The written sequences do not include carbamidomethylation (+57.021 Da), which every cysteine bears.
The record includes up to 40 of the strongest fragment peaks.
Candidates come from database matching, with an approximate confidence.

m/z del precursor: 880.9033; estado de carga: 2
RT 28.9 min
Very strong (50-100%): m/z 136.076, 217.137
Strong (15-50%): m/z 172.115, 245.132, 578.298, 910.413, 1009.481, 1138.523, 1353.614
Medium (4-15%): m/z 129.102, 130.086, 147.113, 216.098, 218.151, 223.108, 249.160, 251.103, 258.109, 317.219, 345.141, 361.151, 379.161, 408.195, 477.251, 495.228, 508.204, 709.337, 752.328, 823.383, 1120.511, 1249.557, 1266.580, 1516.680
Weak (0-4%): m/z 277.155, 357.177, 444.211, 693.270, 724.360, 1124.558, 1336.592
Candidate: MIYSQEVSNMTCVAK
Certainty: 0.99
PTMs: only the fixed ones
Theoretical neutral mass: 1759.7943 Da
Mass error: -1.3 ppm
Explained intensity: 95%
Backbone bonds with an ion: 13 of 14
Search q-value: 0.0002
Order not shown by the fragments: M1-I2
Explained peaks:
y_1-H2O+ 129.102
y_1-NH3+ 130.086
Imm-Y 136.076
y_1+ 147.113
int SQ 216.098
a_2+ 217.137
y_2+ 218.151
int YS-CO 223.108
b_2+ 245.132
int IY-CO 249.160
int YS 251.103
int QE 258.109
int IY 277.155
y_3+ 317.219
int SQE 345.141
int QEV 357.177
int TCV 361.151
int YSQ 379.161
b_3+ 408.195
int SQEV 444.211
y_4+ 477.251
b_4+ 495.228
int YSQE 508.204
y_5+ 578.298
y_6+ 709.337
b_6+ 752.328
y_7+ 823.383
y_8+ 910.413
y_9+ 1009.481
y_10-H2O+ 1120.511
y_10+ 1138.523
y_11-NH3+ 1249.557
y_11+ 1266.580
y_12-NH3+ 1336.592
y_12+ 1353.614
y_13+ 1516.680

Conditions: enzyme=trypsin. Instrument: Q Exactive HF, HCD.